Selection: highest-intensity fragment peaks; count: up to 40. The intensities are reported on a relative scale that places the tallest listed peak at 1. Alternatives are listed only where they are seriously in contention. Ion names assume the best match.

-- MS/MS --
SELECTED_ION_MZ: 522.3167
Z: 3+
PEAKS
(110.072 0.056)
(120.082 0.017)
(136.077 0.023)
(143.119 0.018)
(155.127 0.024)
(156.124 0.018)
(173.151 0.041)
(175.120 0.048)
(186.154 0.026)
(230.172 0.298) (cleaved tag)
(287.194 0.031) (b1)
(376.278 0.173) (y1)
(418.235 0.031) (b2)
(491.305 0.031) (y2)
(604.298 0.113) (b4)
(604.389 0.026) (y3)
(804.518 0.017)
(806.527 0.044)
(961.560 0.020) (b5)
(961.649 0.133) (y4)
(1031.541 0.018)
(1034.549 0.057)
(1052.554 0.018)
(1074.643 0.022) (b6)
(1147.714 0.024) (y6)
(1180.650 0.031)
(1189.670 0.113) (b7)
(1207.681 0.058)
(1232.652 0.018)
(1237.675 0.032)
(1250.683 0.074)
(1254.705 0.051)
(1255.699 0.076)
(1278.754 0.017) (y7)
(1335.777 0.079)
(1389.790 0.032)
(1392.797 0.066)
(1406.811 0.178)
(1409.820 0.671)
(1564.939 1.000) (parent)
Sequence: [+229.1629]-GMADK[+229.1629]LDK[+229.1629] [high, 99%]
Modifications: a TMT 6/10/11-plex tag on the N-terminus, a TMT 6/10/11-plex tag on K5 and a TMT 6/10/11-plex tag on K8 | Formula: C60[13C]12H124N13[15N]3O19S | Monoisotopic mass: 1563.9263 Da | Matched intensity: 53% | Bonds covered: 6 of 7 | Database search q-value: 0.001 | Observed mass: 1563.928 Da | Stretches of unproven order: A3-D4

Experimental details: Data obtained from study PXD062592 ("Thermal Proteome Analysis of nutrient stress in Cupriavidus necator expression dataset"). The origin of the sample is Cupriavidus necator H16. Recorded for this sample: strain: H16; material: cells. Digested with trypsin. These spectra were measured on Q Exactive. Fragment peaks have been charge-reduced to 1+ wherever their charge could be determined.